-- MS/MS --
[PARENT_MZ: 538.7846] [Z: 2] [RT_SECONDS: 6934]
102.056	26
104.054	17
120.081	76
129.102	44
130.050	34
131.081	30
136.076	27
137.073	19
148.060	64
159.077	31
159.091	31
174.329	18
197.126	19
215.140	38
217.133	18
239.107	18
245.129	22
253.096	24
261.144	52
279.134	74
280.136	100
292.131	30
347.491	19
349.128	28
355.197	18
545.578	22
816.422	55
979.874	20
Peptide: KEAWTSLLE (0.90)
Modifications: none
Chemical formula: C49H77N11O16
Calculated mass: 1075.5550 Da
Mass error: -0.3 ppm
Share of listed intensity explained: 27%
From protein: AP2/ERF domain-containing protein (LOC112293289, A0A2K1J914)
Position in protein: 359-367
Identified fragments: 148.060: y1 | 816.422: b7 | 261.144: y2 | 130.050: y1-18 | 159.091: immonium W | 102.056: immonium E

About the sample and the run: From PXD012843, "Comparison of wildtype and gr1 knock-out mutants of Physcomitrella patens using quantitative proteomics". Taxon: Physcomitrium patens. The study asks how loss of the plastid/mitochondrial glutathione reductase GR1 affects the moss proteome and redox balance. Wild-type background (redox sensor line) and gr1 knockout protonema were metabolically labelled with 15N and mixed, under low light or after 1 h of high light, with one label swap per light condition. 15N metabolic labelling of protonema, mill homogenisation, SDS extraction, FASP tryptic digestion; nanoLC C18 50 cm gradient on Q Exactive Plus, positive mode, top-12 HCD data-dependent acquisition. Conditions of this sample: material: protonema; treatment: high light; time: 1 h; mixed genotypes: wild type background (plastid roGFP2 sensor line) and gr1 knockout. The protease used was trypsin. MS2 fragmentation method: HCD.